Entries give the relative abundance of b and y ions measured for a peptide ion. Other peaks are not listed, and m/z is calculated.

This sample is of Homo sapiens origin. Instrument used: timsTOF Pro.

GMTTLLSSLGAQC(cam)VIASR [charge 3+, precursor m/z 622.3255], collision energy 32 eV
417.22 68 y(7)++
446.27 73 y(4)
545.34 100 y(5)
681.36 57 y(13)++
705.37 62 y(6)
833.43 45 y(7)
904.47 41 y(8)
904.47 31 y(17)++
961.49 83 y(9)
1074.57 41 y(10)
1248.64 60 y(12)
1361.72 55 y(13)

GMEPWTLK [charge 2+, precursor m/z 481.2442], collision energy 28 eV
260.20 43 y(2)
361.24 100 y(3)
547.32 31 y(4)
644.38 73 y(5)
773.42 30 y(6)
904.46 39 y(7)

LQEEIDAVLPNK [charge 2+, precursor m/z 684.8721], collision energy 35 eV
261.16 24 y(2)
358.21 53 y(3)
371.19 18 b(3)
471.29 69 y(4)
500.24 32 b(4)
570.36 31 y(5)
613.32 59 b(5)
641.40 27 y(6)
728.35 23 b(6)
756.43 100 y(7)
799.38 16 b(7)
869.51 31 y(8)
898.45 24 b(8)
998.55 9 y(9)
1011.54 17 b(9)
1127.59 77 y(10)
1255.65 21 y(11)

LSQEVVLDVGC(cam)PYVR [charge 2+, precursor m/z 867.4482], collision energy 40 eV
329.18 43 b(3)
437.25 38 y(3)
458.22 35 b(4)
534.30 62 y(4)
557.29 49 b(5)
656.36 31 b(6)
694.33 32 y(5)
751.36 62 y(6)
769.45 42 b(7)
850.42 100 y(7)
884.47 29 b(8)
965.45 71 y(8)
983.54 38 b(9)
1078.54 12 y(9)
1177.60 44 y(10)
1276.67 51 y(11)

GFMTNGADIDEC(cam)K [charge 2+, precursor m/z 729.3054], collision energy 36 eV
307.14 53 y(2)
551.21 76 y(4)
551.23 56 b(5)
608.25 80 b(6)
664.30 26 y(5)
779.32 53 y(6)
794.31 53 b(8)
850.36 40 y(7)
907.38 65 y(8)
907.40 45 b(9)
1021.43 51 y(9)
1022.42 79 b(10)
1122.47 100 y(10)
1253.51 54 y(11)

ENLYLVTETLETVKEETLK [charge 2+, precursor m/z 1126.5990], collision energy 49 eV
357.18 72 b(3)
520.24 93 b(4)
633.32 48 b(5)
732.39 60 b(6)
747.42 59 y(6)
833.44 63 b(7)
846.49 100 y(7)
962.48 42 b(8)
1076.58 28 y(9)
1189.67 37 y(10)
1290.72 62 y(11)
1520.81 48 y(13)

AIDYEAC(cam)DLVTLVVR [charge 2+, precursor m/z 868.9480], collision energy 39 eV
300.16 100 b(3)
463.22 37 b(4)
486.34 79 y(4)
587.39 74 y(5)
592.26 82 b(5)
663.30 76 b(6)
686.46 57 y(6)
799.54 87 y(7)
914.57 40 y(8)
1051.44 42 b(9)
1074.60 59 y(9)
1145.63 42 y(10)
1150.51 69 b(10)
1274.68 43 y(11)

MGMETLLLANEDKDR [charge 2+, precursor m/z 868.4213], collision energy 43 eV
418.24 73 y(3)
533.27 43 y(4)
550.20 65 b(5)
662.31 27 y(5)
663.28 73 b(6)
776.35 35 y(6)
776.37 40 b(7)
847.39 54 y(7)
889.45 54 b(8)
960.47 67 y(8)
960.49 93 b(9)
1073.56 16 y(9)
1074.53 100 b(10)
1186.64 58 y(10)
1287.69 24 y(11)
1318.60 29 b(12)

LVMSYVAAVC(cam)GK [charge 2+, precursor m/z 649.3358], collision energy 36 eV
344.20 60 b(3)
364.16 71 y(3)
463.23 23 y(4)
534.27 77 y(5)
594.30 62 b(5)
605.31 100 y(6)
704.38 52 y(7)
867.44 45 y(8)
954.47 42 y(9)
1085.51 78 y(10)

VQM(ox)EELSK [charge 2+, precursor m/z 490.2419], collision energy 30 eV
234.14 62 y(2)
347.23 73 y(3)
476.27 85 y(4)
605.31 37 y(5)
752.35 48 y(6)
833.37 49 b(7)
880.41 100 y(7)

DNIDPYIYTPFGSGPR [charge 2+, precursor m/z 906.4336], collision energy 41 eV
343.16 61 b(3)
416.23 86 y(4)
458.19 31 b(4)
555.24 33 b(5)
717.37 62 y(7)
718.30 42 b(6)
818.42 39 y(8)
831.39 16 b(7)
981.48 100 y(9)
994.45 63 b(8)
1257.63 52 y(11)
1354.68 94 y(12)